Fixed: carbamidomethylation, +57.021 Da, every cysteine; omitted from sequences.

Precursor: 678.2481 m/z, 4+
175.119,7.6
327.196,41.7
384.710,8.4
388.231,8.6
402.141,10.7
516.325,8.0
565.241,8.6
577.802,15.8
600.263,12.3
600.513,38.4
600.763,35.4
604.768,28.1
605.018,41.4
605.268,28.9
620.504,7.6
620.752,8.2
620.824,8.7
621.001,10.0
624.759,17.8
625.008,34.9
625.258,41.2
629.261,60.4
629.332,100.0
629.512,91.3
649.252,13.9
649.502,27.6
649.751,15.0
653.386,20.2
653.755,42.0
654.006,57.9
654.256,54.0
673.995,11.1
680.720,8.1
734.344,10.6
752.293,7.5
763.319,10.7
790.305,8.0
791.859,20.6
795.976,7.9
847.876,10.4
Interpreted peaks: y1 175.119; y5²⁺ 327.196; y6²⁺ 384.710; y3 388.231; b7-H3PO4²⁺ 402.141; y4 516.325; b5-H3PO4 565.241; y9²⁺ 577.802; y5 653.386; precursor-H3PO4⁴⁺ 653.755; precursor-H3PO4⁴⁺+i 654.006; precursor-H3PO4⁴⁺+2i 654.256; precursor-NH3⁴⁺ 673.995; y12-H3PO4²⁺ 734.344; y13-H3PO4²⁺ 791.859
Candidate: KDDS[Phospho]HS[Phospho]AEDS[Phospho]EDEKEDHKNVR
Posterior probability: 99%
Modified residues: phosphorylation on S4, phosphorylation on S6 and phosphorylation on S10
Bonds covered: 6 of 20
Observed mass: 2708.963 Da
Stretches of unproven order: K1-D12, E13-E15, N19-V20

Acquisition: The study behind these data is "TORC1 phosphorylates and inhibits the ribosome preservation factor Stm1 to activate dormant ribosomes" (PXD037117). Species in the dataset: Saccharomyces cerevisiae and Homo sapiens. The sample: extract: phosphopeptides (Fe(III)-IMAC enrichment). Instrument = Orbitrap Fusion Lumos.